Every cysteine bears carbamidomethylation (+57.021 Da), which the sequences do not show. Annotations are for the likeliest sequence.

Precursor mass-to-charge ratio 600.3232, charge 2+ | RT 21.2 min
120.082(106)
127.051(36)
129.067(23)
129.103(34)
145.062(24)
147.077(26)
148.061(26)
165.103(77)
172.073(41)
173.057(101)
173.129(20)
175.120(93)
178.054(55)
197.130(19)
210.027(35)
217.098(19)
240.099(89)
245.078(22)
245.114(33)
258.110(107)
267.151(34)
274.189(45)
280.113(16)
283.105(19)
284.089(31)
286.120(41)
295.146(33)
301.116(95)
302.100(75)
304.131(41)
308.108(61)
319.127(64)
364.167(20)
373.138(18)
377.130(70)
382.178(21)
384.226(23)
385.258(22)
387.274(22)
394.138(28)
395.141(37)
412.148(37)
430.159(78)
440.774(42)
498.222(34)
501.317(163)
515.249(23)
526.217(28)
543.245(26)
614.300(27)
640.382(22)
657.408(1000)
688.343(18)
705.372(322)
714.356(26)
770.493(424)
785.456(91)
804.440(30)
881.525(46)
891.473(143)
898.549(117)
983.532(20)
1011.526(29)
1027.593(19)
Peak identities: 175.120 -> y1 | 274.189 -> y2 | 387.274 -> y3 | 501.317 -> y4 | 657.408 -> y6 | 770.493 -> y7 | 898.549 -> y8 | 1027.593 -> y9 | 173.057 -> b2 | 302.100 -> b3 | 430.159 -> b4 | 543.245 -> b5 | 640.382 -> y6-NH3 | 881.525 -> y8-NH3 | 284.089 -> b3-H2O | 412.148 -> b4-H2O | 526.217 -> b5-NH3 | 145.062 -> a2 | 515.249 -> a5 | 240.099 -> int EQ-H2O | 245.078 -> int DE | 258.110 -> int EQ | 373.138 -> int DEQ | 384.226 -> int IGVN
Sequences that fit:
1. GDEQIGVNIVR [99%]
Modifications: none | Calculated mass: 1198.6306 Da | Precursor mass error: +1.0 ppm | Explained intensity: 58% | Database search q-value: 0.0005 | Residues the ladder does not order: G1-D2, G6-V7

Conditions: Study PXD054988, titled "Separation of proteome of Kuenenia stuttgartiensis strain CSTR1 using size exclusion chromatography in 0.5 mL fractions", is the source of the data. Organism: Candidatus Kuenenia stuttgartensis. Sample details: run type: fraction series; strain: CSTR1; material: cell extract; extract: size exclusion fraction F17 (0.5 mL); fraction: F17. Proteolytic enzyme: trypsin. These are HCD spectra acquired on Orbitrap Fusion.